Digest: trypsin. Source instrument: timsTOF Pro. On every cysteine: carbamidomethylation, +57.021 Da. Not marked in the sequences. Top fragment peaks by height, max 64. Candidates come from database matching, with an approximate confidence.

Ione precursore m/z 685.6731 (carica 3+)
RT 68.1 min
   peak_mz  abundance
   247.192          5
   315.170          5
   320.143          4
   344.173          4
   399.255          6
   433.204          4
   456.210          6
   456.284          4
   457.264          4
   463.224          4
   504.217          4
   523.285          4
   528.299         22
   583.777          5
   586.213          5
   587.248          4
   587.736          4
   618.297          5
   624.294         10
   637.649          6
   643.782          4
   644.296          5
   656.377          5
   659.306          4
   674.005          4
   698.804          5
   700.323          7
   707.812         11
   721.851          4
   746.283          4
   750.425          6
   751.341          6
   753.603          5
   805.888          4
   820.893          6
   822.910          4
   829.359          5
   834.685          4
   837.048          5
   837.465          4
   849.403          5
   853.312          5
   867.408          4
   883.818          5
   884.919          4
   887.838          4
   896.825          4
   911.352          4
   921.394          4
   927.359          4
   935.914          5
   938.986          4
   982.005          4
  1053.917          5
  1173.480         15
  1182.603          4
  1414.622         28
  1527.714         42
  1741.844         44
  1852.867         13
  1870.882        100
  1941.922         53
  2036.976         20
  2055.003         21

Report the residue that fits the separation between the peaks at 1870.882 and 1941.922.
gap=71.040; residue=alanine (A); residue mass=71.037

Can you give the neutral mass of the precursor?
2053.997 Da, from (m/z − 1.00728) × 3.

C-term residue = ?
K = lysine.

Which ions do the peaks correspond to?
659.306	y6
921.394	y8
1173.480	y10
587.248	y10²⁺
643.782	y11²⁺
1414.622	y12
707.812	y12²⁺
1527.714	y13
820.893	y14²⁺
1741.844	y15
1870.882	y16
624.294	y16³⁺
1941.922	y17
528.299	b5
456.210	y4-NH3
698.804	y12-H2O²⁺
1852.867	y16-H2O
2055.003	precursor
456.284	internal TLLQ
457.264	internal ETLL

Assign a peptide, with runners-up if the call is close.
LAETLLQLHDDFGENPDK - confident